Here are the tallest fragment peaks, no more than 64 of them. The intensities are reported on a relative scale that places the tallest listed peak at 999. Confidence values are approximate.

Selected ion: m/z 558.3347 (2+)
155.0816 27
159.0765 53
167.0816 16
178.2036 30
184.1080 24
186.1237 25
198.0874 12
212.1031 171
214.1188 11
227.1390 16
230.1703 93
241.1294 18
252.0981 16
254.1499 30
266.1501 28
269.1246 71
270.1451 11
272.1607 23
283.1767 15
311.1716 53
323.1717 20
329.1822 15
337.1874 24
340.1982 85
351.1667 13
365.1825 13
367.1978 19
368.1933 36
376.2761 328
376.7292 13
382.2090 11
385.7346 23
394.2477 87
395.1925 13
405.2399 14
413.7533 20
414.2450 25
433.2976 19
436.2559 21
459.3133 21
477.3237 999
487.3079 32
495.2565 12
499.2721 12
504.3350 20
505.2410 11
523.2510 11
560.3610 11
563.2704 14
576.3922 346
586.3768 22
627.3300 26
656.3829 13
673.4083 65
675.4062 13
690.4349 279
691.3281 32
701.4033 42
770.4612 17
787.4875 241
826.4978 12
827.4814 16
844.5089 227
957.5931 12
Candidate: SALGPNVTK(+229.16)
How sure: 99%
Monoisotopic mass: 1114.6549 Da; Share of listed intensity explained: 83%; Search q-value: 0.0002; Protein match: Zinc finger CCCH domain-containing protein 15 (Zc3h15, Q3TIV5); Location: 241-249; Taxon: Mus musculus; Measured neutral mass: 1114.655 Da; Stretches of unproven order: S1-A2
What each peak is:
m/z 376.2761: y1 +K(+229.16)
m/z 477.3237: y2 +T
m/z 576.3922: y3 +V
m/z 690.4349: y4 +N
m/z 787.4875: y5 +P
m/z 394.2477: y5(2+)
m/z 844.5089: y6 +G
m/z 957.5931: y7 +L
m/z 159.0765: b2 +SA
m/z 272.1607: b3 +L
m/z 329.1822: b4 +G
m/z 459.3133: y2-H2O
m/z 673.4083: y4-NH3
m/z 770.4612: y5-NH3
m/z 385.7346: y5-NH3(2+)
m/z 826.4978: y6-H2O
m/z 827.4814: y6-NH3
m/z 413.7533: y6-H2O(2+)
m/z 414.2450: y6-NH3(2+)
m/z 254.1499: b3-H2O
m/z 311.1716: b4-H2O
m/z 523.2510: b6-NH3
m/z 155.0816: internal GP
m/z 184.1080: internal PN-CO
m/z 186.1237: internal NV-CO
m/z 212.1031: internal PN
m/z 214.1188: internal NV
m/z 269.1246: internal GPN
m/z 368.1933: internal GPNV
m/z 382.2090: internal LGPN
m/z 230.1703: whole tag

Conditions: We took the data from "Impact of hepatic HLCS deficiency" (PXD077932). The sample analysed here came from Mus musculus. The sample: run type: fraction series; material: liver; genotype: Hlcs floxed; time: 24 h fasted; tmt mix: eGFP-injected control and iCre-injected Hlcs liver knockout; fraction: 19. Cleavage enzyme: trypsin. Measured on Orbitrap Fusion Lumos (HCD).